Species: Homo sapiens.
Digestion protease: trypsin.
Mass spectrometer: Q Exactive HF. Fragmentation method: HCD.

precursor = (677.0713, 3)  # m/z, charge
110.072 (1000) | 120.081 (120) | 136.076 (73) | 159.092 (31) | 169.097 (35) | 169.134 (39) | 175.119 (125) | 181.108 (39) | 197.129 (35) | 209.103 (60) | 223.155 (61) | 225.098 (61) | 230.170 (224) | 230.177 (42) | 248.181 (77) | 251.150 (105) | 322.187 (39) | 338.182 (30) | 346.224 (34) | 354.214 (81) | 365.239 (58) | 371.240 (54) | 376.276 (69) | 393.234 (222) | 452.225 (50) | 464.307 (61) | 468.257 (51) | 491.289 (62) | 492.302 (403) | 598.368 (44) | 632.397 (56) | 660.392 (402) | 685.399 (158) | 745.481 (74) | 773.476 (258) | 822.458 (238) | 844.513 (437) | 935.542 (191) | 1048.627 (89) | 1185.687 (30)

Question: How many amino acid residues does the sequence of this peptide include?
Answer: 16 residues long.

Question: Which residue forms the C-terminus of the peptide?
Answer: R = arginine.

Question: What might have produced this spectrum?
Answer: {"[+229.1629]-YVPAIAHLIHSLNPVR": "99%"}

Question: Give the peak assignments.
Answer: 110.072 imm H, 136.076 imm Y, 169.097 int PA, 169.134 int VP-CO, 175.119 y1, 181.108 int AH-CO, 197.129 int VP, 209.103 int AH, 223.155 int HL-CO, 225.098 int HS, 230.170 cleaved tag, 251.150 int HL, 322.187 int IAH, 338.182 int IHS, 354.214 y3-NH3, 365.239 a1, 371.240 y3, 393.234 b1, 452.225 int HSLN, 464.307 a2, 468.257 y4-NH3, 491.289 b7²⁺, 492.302 b2, 598.368 y5, 632.397 a4, 660.392 b4, 685.399 y6, 745.481 a5, 773.476 b5, 822.458 y7, 844.513 b6, 935.542 y8, 1048.627 y9, 1185.687 y10

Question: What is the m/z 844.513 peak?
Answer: The peak at m/z 844.513 is assigned to b6, which represents the first 6 residues (YVPAIA), charge 1+.

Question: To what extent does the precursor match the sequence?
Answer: m/z calculated: 677.0685. Resulting error: +4.2 ppm.

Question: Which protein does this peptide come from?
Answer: Probable serine carboxypeptidase CPVL (CPVL, Q9H3G5), residues 209 to 224.